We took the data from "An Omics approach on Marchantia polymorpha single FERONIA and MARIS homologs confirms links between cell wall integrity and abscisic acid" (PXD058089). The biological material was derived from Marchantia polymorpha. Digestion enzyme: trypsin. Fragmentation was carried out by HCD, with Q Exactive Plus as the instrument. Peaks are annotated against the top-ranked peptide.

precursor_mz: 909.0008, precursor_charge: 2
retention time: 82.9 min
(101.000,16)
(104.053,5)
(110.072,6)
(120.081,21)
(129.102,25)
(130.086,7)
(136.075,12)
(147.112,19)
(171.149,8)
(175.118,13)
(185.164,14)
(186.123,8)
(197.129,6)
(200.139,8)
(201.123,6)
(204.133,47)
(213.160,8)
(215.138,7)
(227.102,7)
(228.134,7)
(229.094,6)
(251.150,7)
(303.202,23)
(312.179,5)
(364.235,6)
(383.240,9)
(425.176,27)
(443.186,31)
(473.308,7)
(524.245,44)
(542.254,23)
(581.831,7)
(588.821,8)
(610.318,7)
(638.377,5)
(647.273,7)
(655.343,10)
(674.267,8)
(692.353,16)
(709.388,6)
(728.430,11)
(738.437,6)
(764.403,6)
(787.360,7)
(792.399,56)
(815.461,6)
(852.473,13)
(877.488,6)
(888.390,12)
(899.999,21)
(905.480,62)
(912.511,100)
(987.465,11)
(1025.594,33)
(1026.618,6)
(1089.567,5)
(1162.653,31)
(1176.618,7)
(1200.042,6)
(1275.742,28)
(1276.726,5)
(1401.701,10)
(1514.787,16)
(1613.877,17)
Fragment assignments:
- 147.112: y(1) +K
- 204.133: y(2) +G
- 303.202: y(3) +V
- 473.308: y(5) +GL
- 728.430: y(8) +GPT
- 815.461: y(9) +S
- 912.511: y(10) +P
- 1025.594: y(11) +L
- 1162.653: y(12) +H
- 581.831: y(12)(2+)
- 1275.742: y(13) +L
- 638.377: y(13)(2+)
- 738.437: y(15)(2+) +TV
- 852.473: y(18)(2+) +GGN
- 443.186: b(5)
- 542.254: b(6) +V
- 655.343: b(7) +L
- 792.399: b(8) +H
- 905.480: b(9) +L
- 1089.567: b(11) +PS
- 1401.701: b(15)
- 1514.787: b(16) +L
- 1613.877: b(17) +V
- 129.102: y(1)-H2O
- 130.086: y(1)-NH3
- 186.123: y(2)-H2O
- 425.176: b(5)-H2O
- 524.245: b(6)-H2O
- 692.353: b(15)-H2O(2+)
- 764.403: a(8)
- 877.488: a(9)
- 899.999: precursor-H2O(2+)
- 185.164: VL-CO internal
- 201.123: TV internal
- 213.160: VL internal
- 229.094: GGN internal
- 251.150: LH internal
- 364.235: LHL internal
- 110.072: immonium H
Possible sequences:
* (ac)-AGGNTVLHLPSGPTGLVGK, 99%
PTMs: acetylation on the N-terminus
Chemical formula: C80H133N23O25
Mass error: +1.5 ppm
Explained intensity: 78%
Bond coverage: 14 of 18
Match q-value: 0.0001
Protein's organism: Marchantia polymorpha
Order not shown by the fragments: G2-N4, G12-T14